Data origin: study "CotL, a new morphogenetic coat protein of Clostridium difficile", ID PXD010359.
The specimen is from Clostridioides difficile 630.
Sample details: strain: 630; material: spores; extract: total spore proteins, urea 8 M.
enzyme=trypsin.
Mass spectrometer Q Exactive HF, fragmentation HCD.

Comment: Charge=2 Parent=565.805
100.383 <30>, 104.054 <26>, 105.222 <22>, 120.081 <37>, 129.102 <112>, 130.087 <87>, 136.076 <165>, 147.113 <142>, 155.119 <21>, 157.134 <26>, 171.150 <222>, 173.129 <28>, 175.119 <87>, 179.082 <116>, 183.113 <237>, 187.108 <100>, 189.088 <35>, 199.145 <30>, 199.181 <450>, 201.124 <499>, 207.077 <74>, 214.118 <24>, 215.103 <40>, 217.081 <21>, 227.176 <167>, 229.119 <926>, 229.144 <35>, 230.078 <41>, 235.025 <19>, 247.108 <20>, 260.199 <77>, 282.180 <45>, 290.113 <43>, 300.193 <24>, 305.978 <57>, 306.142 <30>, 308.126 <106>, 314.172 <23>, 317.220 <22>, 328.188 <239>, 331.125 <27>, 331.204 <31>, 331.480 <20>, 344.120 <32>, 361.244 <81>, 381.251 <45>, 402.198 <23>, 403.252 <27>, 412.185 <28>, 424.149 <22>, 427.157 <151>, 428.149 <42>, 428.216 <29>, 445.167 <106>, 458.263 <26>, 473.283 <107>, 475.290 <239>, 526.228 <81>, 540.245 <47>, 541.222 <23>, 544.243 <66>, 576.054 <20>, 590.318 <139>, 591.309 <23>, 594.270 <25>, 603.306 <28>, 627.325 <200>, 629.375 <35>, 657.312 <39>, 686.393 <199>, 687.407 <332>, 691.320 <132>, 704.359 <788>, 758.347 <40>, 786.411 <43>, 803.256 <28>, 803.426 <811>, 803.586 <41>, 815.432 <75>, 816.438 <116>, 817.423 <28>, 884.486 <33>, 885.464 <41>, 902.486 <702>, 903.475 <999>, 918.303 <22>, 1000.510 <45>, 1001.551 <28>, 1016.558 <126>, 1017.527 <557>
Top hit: IDVVNDNTIK [0.99]
Modified residues: none; Chemical formula: C48H83N13O18; Theoretical neutral mass: 1129.5979 Da; Bonds covered: 9 of 9; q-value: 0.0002; From protein: ABC-type transport system, oligopeptide-family extracellular solute-binding protein (oppA, Q18A51); Location: 141-150; Measured neutral mass: 1129.595 Da; Order taken from the database: none
Labelled peaks: 147.113 is y1; 260.199 is y2; 361.244 is y3; 475.290 is y4; 590.318 is y5; 704.359 is y6; 803.426 is y7; 902.486 is y8; 1017.527 is y9; 229.119 is b2; 328.188 is b3; 129.102 is y1-H2O; 130.087 is y1-NH3; 458.263 is y4-NH3; 786.411 is y7-NH3; 884.486 is y8-H2O; 885.464 is y8-NH3; 1000.510 is y9-NH3; 201.124 is a2; 300.193 is a3; 171.150 is internal-VV-CO; 187.108 is internal-DV-CO; 199.145 is internal-VV; 214.118 is internal-VN; 215.103 is internal-DV; 230.078 is internal-ND; 314.172 is internal-DVV; 331.125 is internal-DNT; 344.120 is internal-NDN; 428.216 is internal-DVVN; 445.167 is internal-NDNT